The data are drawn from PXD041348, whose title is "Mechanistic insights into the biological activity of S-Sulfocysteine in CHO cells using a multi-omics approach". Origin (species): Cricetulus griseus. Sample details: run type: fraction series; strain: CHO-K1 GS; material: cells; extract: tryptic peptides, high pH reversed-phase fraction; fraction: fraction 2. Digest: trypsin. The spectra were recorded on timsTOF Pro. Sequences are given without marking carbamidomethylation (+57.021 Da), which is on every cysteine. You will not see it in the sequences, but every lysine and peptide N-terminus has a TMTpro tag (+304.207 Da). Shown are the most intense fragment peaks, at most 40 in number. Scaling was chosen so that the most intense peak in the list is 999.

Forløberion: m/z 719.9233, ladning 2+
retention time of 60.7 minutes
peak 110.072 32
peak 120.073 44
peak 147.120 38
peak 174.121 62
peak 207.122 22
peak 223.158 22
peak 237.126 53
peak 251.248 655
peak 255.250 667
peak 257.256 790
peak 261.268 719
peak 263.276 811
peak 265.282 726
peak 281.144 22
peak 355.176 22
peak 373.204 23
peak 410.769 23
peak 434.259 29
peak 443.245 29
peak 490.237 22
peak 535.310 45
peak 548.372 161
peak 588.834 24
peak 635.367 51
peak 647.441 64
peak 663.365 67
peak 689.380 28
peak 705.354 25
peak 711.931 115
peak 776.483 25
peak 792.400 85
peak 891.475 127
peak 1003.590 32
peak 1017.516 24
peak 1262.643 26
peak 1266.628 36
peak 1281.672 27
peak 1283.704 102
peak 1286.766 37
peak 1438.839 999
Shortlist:
1) ETQEVPK, 90%
Chemical formula: C51[13C]14H109N11[15N]4O20
Calculated mass: 1437.8324 Da
Mass error: -0.3 ppm
Bond coverage: 5 of 6
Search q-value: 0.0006
Matched peaks:
434.259	b1
535.310	b2
548.372	y2
635.367	a3
647.441	y3
663.365	b3
776.483	y4
792.400	b4
891.475	b5
1438.839	parent